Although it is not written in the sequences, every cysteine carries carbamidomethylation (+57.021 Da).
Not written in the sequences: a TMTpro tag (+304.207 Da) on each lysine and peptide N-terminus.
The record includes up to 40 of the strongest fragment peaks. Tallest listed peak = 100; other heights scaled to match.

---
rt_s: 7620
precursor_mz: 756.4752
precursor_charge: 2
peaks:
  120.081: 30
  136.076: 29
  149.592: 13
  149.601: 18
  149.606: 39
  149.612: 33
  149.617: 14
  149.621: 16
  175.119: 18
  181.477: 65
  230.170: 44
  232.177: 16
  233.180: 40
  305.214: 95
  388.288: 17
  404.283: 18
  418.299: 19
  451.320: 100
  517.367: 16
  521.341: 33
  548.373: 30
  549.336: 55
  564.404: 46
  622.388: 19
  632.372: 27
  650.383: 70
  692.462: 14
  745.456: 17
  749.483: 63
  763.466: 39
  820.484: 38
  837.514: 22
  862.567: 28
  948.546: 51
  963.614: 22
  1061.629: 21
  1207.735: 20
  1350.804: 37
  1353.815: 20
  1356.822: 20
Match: PFTLGQLK - firm, 99%
Modifications: only the fixed ones
Elemental formula: C59[13C]14H120N12[15N]4O17
Precursor error: -0.7 ppm
Intensity explained: 58%
Marked peaks: 120.08 (imm(F)), 305.21 (intact tag), 451.32 (y1), 521.34 (a2), 549.34 (b2), 564.40 (y2), 622.39 (a3), 632.37 (b3-H2O), 650.38 (b3), 692.46 (y3), 745.46 (b4-H2O), 749.48 (y4), 763.47 (b4), 820.48 (b5), 862.57 (y5), 948.55 (b6), 963.61 (y6), 1061.63 (b7)

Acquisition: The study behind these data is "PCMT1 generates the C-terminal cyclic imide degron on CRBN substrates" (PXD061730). Species listed for the study: Homo sapiens and Mus musculus. Conditions of this sample: run type: fraction series; material: hippocampus; tmt channels: wild type and Crbn knockout mice (4 each); fraction: 14. Digestion protease: trypsin. The instrument in this experiment was Orbitrap Eclipse; ions were fragmented by HCD.